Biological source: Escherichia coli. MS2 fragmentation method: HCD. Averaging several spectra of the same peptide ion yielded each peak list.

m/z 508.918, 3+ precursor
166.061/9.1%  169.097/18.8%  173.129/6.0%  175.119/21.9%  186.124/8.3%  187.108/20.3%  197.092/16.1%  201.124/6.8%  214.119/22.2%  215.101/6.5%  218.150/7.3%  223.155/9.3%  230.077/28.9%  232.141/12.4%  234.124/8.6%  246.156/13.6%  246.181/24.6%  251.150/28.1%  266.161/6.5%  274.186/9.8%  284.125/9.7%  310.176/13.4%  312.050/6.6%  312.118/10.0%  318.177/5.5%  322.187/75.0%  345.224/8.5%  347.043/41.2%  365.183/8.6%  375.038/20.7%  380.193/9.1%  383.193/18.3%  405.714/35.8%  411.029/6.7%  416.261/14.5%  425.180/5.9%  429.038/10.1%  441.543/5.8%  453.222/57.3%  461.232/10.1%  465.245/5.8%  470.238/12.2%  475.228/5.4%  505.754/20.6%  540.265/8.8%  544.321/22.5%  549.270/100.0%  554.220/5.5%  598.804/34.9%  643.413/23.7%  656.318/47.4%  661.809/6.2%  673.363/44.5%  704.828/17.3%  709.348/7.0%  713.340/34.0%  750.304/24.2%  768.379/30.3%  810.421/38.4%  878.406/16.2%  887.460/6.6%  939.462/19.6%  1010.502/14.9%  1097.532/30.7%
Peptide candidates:
  VNDVSAEHEQALGR (confidence 0.99)
PTMs: none
Share of listed intensity explained: 56%
Source protein: Purine nucleoside phosphoramidase (hinT, P0ACE7)
Residues: 51-64
Residues whose order the peaks leave open: none
Peaks accounted for:
* 169.097 = internal VS-H2O
* 175.119 = y1
* 186.124 = a2
* 187.108 = internal VS
* 197.092 = b2-NH3
* 214.119 = b2
* 215.101 = internal DV
* 230.077 = internal ND
* 232.141 = y2
* 312.118 = b3-NH3
* 345.224 = y3
* 405.714 = y7 2+
* 416.261 = y4
* 425.180 = internal SAEH
* 461.232 = y8-H2O 2+
* 470.238 = y8 2+
* 505.754 = y9 2+
* 540.265 = y10-H2O 2+
* 544.321 = y5
* 549.270 = y10 2+
* 598.804 = y11 2+
* 656.318 = y12 2+
* 673.363 = y6
* 704.828 = y13-NH3 2+
* 713.340 = y13 2+
* 810.421 = y7
* 939.462 = y8
* 1010.502 = y9
* 1097.532 = y10